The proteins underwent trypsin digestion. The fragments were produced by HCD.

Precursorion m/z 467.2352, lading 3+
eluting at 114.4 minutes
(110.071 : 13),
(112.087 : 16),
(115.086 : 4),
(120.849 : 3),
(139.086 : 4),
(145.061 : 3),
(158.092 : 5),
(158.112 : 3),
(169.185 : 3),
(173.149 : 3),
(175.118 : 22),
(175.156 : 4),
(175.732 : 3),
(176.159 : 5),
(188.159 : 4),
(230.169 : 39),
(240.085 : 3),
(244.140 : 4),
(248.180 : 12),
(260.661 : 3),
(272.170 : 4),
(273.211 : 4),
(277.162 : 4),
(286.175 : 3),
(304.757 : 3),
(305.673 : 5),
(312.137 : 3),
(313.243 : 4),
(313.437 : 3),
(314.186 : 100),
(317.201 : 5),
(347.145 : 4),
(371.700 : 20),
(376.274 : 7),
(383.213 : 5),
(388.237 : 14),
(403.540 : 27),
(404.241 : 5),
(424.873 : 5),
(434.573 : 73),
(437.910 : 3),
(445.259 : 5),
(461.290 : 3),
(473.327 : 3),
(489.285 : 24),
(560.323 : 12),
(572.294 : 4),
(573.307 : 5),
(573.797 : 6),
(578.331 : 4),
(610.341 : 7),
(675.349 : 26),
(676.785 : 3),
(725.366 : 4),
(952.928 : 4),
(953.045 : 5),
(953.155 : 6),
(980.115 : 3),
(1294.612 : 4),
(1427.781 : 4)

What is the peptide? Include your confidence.
(tmt)-SATADGGLRS(ph)R, high, 99%

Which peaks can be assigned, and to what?
112.087 (imm R-NH3), 158.092 (y1-NH3), 175.118 (y1), 230.169 (whole tag), 244.140 (y2-H3PO4), 314.186 (y6-H3PO4++), 317.201 (b1), 371.700 (y7-H3PO4++), 388.237 (b2), 434.573 (prec-H3PO4+++), 461.290 (a3), 489.285 (b3), 560.323 (b4), 675.349 (b5)

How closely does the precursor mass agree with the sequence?
Computed m/z 467.2346, giving +1.3 ppm error.